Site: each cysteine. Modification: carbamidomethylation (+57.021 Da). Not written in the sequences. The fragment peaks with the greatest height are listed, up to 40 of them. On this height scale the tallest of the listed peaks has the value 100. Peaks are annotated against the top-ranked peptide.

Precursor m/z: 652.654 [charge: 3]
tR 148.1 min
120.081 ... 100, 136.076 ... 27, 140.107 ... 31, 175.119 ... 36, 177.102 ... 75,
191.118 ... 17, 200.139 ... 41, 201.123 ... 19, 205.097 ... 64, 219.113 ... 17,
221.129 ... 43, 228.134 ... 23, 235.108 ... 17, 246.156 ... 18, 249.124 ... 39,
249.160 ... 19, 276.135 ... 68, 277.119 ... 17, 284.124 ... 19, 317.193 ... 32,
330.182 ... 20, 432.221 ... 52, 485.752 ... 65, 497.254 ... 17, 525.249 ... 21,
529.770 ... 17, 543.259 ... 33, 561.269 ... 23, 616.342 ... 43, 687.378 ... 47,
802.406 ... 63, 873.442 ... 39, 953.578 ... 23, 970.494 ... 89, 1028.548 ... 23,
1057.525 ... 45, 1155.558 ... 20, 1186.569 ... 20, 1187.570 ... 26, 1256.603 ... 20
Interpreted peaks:
120.081	immonium F
175.119	y1
177.102	a2
191.118	FA-CO internal
201.123	VT internal
205.097	b2
219.113	FA internal
221.129	TF-CO internal
246.156	y2
249.124	TF internal
276.135	b3
277.119	FE internal
284.124	PAD internal
317.193	y3
432.221	y4
485.752	y9 2+
616.342	y5
687.378	y6
802.406	y7
873.442	y8
970.494	y9
1057.525	y10
1186.569	y11
1187.570	y11 isotope
Candidates: {"GFAFVTFESPADAK[Propionyl]DAAR": "90%"}
Mods: propionylation on K14 | Matched intensity: 74% | Bond coverage: 13 of 17 | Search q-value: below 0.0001 | Precursor neutral mass: 1954.940 Da

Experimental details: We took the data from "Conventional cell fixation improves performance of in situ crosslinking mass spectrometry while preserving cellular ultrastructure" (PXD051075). Species listed for the study: Escherichia coli and Homo sapiens. Recorded for this sample: strain: A549; material: cells; treatment: no fixation; dose: 1 mM labeling reagent; time: 30 min labeling; medium: Ham's F-12K with 10% FBS. The protease used was trypsin. Instrument: Orbitrap Eclipse (fragmentation by HCD).